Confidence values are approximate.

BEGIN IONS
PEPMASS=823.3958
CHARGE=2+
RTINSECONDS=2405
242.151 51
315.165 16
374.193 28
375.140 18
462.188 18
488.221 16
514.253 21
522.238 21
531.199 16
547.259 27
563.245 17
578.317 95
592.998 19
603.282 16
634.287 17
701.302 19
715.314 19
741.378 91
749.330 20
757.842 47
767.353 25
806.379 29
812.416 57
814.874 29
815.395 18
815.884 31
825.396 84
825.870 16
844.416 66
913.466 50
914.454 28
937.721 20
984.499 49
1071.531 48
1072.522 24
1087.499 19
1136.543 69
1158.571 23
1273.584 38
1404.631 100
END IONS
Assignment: LQMDSSATAYGSTVSK [confident]
Modified residues: none; Monoisotopic mass: 1644.7665 Da; Share of listed intensity explained: 50%; Cleavage: one end was not made by the enzyme; Residues the ladder does not order: L1-Q2, G11-K16
Fragment matches: 578.317 = y6; 741.378 = y7; 812.416 = y8; 913.466 = y9; 984.499 = y10; 1071.531 = y11; 1158.571 = y12; 1273.584 = y13; 1404.631 = y14; 242.151 = b2; 488.221 = b4; 757.842 = y15-H2O 2+; 715.314 = b7-H2O; 814.874 = precursor-NH3 2+

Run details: Material from Homo sapiens was analysed. Conditions of this sample: material: cerebral cortex; clinical group: Alzheimer disease; extract: sarkosyl-insoluble fraction. Peptides were generated by digestion with trypsin. MS instrument: timsTOF Pro.